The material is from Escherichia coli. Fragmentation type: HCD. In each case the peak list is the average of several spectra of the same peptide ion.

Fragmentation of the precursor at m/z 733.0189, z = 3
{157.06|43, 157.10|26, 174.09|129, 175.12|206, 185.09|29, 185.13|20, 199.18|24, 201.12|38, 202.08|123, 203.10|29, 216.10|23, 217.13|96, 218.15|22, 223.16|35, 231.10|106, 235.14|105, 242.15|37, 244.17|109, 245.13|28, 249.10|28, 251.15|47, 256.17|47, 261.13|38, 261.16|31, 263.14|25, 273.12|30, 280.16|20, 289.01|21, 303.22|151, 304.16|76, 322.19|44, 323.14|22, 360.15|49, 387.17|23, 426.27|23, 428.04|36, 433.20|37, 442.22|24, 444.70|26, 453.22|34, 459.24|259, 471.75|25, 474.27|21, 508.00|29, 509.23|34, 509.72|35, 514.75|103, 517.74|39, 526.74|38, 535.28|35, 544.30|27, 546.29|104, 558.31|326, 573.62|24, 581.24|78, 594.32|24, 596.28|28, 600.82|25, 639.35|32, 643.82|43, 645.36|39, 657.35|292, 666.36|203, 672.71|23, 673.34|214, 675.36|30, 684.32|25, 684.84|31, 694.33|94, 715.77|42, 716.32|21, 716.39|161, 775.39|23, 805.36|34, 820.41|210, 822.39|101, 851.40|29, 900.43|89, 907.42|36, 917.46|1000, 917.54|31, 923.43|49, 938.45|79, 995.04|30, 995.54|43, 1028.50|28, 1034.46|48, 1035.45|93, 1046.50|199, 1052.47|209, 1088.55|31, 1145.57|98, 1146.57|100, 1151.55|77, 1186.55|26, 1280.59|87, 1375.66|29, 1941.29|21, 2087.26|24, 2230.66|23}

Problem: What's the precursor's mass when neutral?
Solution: Taking the proton mass 1.00728 off the m/z and then multiplying by 3 gives 2196.035 Da.

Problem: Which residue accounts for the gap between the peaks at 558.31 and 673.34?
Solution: With a residue mass of 115.03, aspartate (D) matches the gap of 115.03.

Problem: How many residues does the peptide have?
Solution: 19 residues.

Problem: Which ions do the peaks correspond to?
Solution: y1+ +R = 175.12, y2+ +F = 322.19, y4+ +VH = 558.31, y5+ +D = 673.34, y6+ +F = 820.41, y7+ +P = 917.46, y8+ +E = 1046.50, y9+ +V = 1145.57, y11+ +TE = 1375.66, b2+ +NS = 202.08, b3+ +A = 273.12, b4+ +N = 387.17, b6+ +GH = 581.24, b7+ +L = 694.33, b8+ +Q = 822.39, b9+ +T = 923.43, b10+ +E = 1052.47, b10++ = 526.74, b11+ +V = 1151.55, b12+ +E = 1280.59, y3-NH3+ = 442.22, y7-NH3+ = 900.43, y8-H2O+ = 1028.50, y8-H2O++ = 514.75, b8-NH3+ = 805.36, b9-H2O++ = 453.22, b10-H2O+ = 1034.46, b10-NH3+ = 1035.45, b10-H2O++ = 517.74, a2+ = 174.09, int(TE-CO) = 203.10, int(PF-CO) = 217.13, int(HL-CO) = 223.16, int(TE) = 231.10, int(LQ) = 242.15, int(PF) = 245.13, int(HL) = 251.15, int(PFD) = 360.15, int(PFDVH) = 596.28, y9+ isotope = 1146.57

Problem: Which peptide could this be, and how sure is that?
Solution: NSANGHLQTEVEPFDVHFR
Estimated probability: 0.99

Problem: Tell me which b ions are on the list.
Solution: b2, b3, b4, b6, b7, b8, b9, b10, b11 and b12.

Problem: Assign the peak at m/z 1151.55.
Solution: The identity of the m/z 1151.55 peak is b11+: the first 11 residues (NSANGHLQTEV), charge 1+.